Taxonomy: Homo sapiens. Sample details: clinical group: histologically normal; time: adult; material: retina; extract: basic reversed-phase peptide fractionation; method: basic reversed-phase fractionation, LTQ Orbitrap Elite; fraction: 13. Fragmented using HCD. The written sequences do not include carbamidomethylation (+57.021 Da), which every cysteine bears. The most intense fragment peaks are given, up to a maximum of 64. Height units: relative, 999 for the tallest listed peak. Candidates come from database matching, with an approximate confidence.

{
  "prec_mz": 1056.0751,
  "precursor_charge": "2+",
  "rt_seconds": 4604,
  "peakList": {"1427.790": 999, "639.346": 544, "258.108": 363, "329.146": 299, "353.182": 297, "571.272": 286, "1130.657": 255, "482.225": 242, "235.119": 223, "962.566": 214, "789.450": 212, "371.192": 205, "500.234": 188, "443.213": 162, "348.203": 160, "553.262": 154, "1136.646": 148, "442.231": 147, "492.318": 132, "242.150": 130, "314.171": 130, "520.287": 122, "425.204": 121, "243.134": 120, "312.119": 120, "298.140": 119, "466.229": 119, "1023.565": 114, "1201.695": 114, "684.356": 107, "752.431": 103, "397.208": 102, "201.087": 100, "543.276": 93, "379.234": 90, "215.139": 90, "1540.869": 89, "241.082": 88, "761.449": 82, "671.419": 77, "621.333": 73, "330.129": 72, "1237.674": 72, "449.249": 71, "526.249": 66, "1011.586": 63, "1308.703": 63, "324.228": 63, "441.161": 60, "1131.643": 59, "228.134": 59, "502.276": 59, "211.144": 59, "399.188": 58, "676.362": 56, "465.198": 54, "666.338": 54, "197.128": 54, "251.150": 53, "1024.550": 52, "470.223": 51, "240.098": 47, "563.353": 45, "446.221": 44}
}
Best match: ELQEALPEAPAPLLPHITAT, probability 0.99
Modified residues: none; Formula: C96H155N23O30; Share of listed intensity explained: 75%; Protein: Bcl-2-like protein 13 (BCL2L13, Q9BXK5); Residues: 333-352; Species: Homo sapiens; Measured neutral mass: 2110.136 Da
Fragment matches:
- 201.087: int(EA)
- 211.144: int(LP)
- 215.139: a(2)
- 235.119: int(PH)
- 240.098: int(QE-18)
- 242.150: int(LQ)
- 243.134: b(2)
- 251.150: int(HI)
- 258.108: int(QE)
- 298.140: int(PEA)
- 314.171: int(EAL)
- 324.228: int(PLL)
- 329.146: int(QEA)
- 348.203: int(LPH)
- 353.182: b(3)-18
- 371.192: b(3)
- 379.234: int(PAPL)
- 442.231: int(LQEA)
- 449.249: int(PHIT)
- 466.229: int(PEAPA)
- 482.225: b(4)-18
- 492.318: int(PAPLL)
- 500.234: b(4)
- 520.287: int(PHITA)
- 543.276: a(5)
- 553.262: b(5)-18
- 571.272: b(5)
- 621.333: y(6)-18
- 639.346: y(6)
- 671.419: int(PLLPHI)
- 684.356: b(6)
- 752.431: y(7)
- 962.566: y(9)
- 1130.657: y(11)
- 1201.695: y(12)
- 1427.790: y(14)
- 1540.869: y(15)